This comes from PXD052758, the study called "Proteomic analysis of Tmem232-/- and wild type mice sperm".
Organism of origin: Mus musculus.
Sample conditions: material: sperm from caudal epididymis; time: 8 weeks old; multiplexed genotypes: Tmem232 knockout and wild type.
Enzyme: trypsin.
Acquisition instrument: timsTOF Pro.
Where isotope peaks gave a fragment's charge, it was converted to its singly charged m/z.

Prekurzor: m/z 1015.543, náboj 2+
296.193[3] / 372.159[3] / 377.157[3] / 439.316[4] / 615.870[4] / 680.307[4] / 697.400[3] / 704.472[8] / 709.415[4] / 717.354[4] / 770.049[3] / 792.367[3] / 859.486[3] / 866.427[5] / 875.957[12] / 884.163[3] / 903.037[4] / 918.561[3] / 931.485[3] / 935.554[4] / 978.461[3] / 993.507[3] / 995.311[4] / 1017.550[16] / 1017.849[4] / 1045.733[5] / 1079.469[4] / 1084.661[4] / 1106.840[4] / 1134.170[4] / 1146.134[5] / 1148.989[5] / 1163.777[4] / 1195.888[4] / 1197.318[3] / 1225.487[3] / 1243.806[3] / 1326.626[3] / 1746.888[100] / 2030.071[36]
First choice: LGLPPILSYADC(+57.02)VLANWK
Reliability: 0.60
Measured neutral mass: 2029.071 Da
What each peak is:
* 704.472 = b7
* 1326.626 = y11
* 1746.888 = y15
* 2030.071 = precursor